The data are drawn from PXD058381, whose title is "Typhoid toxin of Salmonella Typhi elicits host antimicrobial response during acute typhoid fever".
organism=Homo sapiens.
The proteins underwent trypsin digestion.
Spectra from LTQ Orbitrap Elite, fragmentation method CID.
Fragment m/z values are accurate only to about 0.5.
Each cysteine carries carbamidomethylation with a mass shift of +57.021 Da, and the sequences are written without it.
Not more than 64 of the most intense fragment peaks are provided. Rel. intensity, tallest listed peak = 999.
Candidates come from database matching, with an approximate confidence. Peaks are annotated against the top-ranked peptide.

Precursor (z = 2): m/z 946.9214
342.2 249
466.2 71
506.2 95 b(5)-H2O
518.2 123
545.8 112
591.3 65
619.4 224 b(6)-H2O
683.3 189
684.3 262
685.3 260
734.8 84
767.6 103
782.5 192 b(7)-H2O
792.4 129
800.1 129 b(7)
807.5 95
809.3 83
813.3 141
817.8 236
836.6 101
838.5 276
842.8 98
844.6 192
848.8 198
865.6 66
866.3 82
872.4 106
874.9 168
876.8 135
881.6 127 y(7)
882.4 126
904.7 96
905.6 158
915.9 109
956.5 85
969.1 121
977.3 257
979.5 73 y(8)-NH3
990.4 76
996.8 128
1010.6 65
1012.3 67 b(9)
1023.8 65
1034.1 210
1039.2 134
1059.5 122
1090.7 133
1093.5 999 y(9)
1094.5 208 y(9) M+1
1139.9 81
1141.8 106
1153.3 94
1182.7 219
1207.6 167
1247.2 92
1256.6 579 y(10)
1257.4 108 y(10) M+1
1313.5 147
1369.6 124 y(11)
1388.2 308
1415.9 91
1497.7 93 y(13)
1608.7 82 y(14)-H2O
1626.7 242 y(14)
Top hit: EHEGAIYPDNTTDFQR [almost certain]
Monoisotopic mass: 1891.8337 Da
Mass error: -2.9 ppm
Intensity explained: 33%
Protein: Ceruloplasmin (CP, P00450)
Location: 129-144
Organism: Homo sapiens